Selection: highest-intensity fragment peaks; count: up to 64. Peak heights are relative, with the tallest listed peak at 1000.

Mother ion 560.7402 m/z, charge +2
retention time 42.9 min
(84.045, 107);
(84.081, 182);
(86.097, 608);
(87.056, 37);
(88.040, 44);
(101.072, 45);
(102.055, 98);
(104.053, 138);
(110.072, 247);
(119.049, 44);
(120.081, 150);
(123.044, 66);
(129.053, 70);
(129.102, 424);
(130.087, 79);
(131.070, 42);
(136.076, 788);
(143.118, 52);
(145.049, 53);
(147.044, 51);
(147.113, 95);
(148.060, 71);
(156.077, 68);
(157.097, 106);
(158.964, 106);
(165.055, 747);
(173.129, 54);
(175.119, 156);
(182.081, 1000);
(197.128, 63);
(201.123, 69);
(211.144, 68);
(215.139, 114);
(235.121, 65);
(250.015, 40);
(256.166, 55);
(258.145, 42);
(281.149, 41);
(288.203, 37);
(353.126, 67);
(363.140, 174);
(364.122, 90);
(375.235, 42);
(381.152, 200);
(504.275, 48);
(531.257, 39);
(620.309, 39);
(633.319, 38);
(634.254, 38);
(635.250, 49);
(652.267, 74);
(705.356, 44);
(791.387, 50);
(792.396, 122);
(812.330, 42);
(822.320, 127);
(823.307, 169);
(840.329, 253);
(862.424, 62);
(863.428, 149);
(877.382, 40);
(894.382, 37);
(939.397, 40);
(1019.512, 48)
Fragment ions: [(182.081, "y1 +Y"), (281.149, "y2 +V"), (877.382, "y8"), (381.152, "b3 +QDH"), (652.267, "b6 +PSS"), (840.329, "b8 +MG"), (939.397, "b9 +V"), (363.140, "b3-H2O"), (364.122, "b3-NH3"), (634.254, "b6-H2O"), (822.320, "b8-H2O"), (823.307, "b8-NH3"), (101.072, "a1"), (812.330, "a8"), (129.102, "int(GV-CO)"), (157.097, "int(GV)"), (235.121, "int(HP)"), (84.045, "imm. Q-NH3"), (88.040, "imm. D"), (104.053, "imm. M"), (110.072, "imm. H"), (136.076, "imm. Y")]
Candidates: {"QDHPSSMGVY": 0.99}
Error: +0.3 ppm
Intensity explained: 51%
Protein match: RNA-binding protein EWS (EWSR1, Q01844)
Observed mass: 1119.466 Da
Peptide ends: one end was not made by the enzyme

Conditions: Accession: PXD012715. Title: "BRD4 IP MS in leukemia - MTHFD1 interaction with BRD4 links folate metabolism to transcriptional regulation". Material from Homo sapiens was analysed. Experimental condition: material: nuclear extract of leukemia cells; extract: BRD4 immunopurification, on-bead digest. The proteins were cleaved with trypsin. Instrument: Q Exactive (fragmentation by HCD).